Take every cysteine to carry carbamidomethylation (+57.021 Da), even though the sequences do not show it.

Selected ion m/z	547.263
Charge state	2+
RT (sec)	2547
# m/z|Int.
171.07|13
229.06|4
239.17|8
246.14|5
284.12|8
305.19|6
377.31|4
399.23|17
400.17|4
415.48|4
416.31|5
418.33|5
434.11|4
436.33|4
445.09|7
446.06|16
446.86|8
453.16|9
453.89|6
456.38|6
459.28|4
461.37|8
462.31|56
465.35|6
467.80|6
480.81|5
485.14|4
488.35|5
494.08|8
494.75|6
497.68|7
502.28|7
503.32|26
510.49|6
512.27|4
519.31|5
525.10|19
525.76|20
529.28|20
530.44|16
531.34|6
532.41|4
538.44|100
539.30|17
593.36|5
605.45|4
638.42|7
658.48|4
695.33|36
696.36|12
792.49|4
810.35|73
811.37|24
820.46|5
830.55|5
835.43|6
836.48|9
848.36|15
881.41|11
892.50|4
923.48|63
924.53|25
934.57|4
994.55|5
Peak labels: 305.19 y3 +SAK; 436.33 y4 +M; 638.42 y6 +SD; 695.33 y7 +G; 810.35 y8 +D; 923.48 y9 +I; 462.31 y9++; 994.55 y10 +A; 171.07 b2 +VA; 284.12 b3 +I; 399.23 b4 +D; 456.38 b5 +G; 848.36 a9; 538.44 p-H2O++; 400.17 b4 isotope; 696.36 y7 isotope; 811.37 y8 isotope; 924.53 y9 isotope
Best candidate: VAIDGSDMSAK
Confidence in the match: 99%
Modifications: none
Share of listed intensity explained: 57%
Cleavages seen: 7 of 10
Protein match: Universal stress protein YxiE (yxiE, P42297)
Protein positions: 7-17
Species: Bacillus subtilis

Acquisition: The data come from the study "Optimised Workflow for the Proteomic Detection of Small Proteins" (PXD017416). The specimen is from Bacillus subtilis subsp. subtilis str. 168. Recorded for this sample: strain: 168 trp+; material: cells; extract: trypsin digest; method: LTQ Orbitrap Elite, CID. The proteins underwent trypsin digestion. Fragmentation used: CID. MS2 resolution: low (0.5 m/z tolerance).